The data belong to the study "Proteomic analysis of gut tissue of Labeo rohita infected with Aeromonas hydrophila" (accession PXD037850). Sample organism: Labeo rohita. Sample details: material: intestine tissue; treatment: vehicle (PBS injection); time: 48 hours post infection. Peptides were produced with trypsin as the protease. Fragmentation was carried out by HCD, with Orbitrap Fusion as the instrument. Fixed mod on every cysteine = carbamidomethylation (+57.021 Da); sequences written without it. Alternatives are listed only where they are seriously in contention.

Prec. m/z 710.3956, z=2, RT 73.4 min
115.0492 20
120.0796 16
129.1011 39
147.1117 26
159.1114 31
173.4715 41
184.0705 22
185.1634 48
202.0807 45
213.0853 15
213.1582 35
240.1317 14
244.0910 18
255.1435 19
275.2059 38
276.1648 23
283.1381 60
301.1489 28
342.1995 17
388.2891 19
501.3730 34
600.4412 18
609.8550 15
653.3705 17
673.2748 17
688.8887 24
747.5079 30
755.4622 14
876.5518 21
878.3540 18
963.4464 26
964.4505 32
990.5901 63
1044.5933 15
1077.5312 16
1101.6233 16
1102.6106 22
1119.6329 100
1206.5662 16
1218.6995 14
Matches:
1. [Carbamyl]-ASVENEFVLLKK (85%)
2. something else (15%)
Modified residues: carbamylation on the N-terminus
Chemical formula: C64H106N16O20
Calculated mass: 1418.7769 Da
Precursor error: -0.2 ppm
Explained intensity: 71%
Cleavages seen: 11 of 11
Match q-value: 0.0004
Source protein: Keratin, type II cytoskeletal 8 (H4Q32_012268, A0ABQ8MPB2)
Protein positions: 222-233
Species: Labeo rohita
Residues the ladder does not order: none
Interpreted peaks: y1 147.1117; y2 275.2059; y3 388.2891; y4 501.3730; y5 600.4412; y6 747.5079; y7 876.5518; y8 990.5901; y9 1119.6329; y10 1218.6995; y10^2+ 609.8550; y11^2+ 653.3705; b1 115.0492; b2 202.0807; b3 301.1489; b6 673.2748; y1-H2O 129.1011; y9-H2O 1101.6233; y9-NH3 1102.6106; b2-H2O 184.0705; b3-H2O 283.1381; internal VL-CO 185.1634; internal VL 213.1582; internal EN 244.0910; Imm-F 120.0796